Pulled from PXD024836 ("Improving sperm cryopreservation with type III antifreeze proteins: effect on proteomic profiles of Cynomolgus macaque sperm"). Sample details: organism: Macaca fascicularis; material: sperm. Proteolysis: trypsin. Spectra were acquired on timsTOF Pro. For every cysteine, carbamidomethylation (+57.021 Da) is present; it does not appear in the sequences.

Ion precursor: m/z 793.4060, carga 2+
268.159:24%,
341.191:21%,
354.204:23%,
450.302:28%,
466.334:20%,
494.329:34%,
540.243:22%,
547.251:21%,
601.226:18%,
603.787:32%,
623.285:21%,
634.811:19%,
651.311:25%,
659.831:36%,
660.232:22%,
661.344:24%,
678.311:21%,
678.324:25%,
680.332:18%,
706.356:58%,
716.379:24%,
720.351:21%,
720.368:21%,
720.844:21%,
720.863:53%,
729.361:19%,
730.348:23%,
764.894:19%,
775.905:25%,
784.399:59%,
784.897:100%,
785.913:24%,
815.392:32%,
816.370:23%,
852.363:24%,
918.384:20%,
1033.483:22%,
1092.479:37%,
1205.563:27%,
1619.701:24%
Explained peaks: y6 at 678.324; y7 +H at 815.392; y9 +NY at 1092.479; y10 +L at 1205.563; y11++ +L at 659.831; y12++ +L at 716.379; y13++ +P at 764.894; b3 +GPL at 268.159; b5 +LL at 494.329; b13++ at 720.368; y11-NH3++ at 651.311; a5 at 466.334; precursor-H2O++ at 784.399; precursor-NH3++ at 784.897
ID: GPLLLNYHDAHAHK, 0.99
Modifications: none | Chemical formula: C72H108N22O19 | Observed mass: 1584.797 Da | Order taken from the database: N6-Y7, D9-H13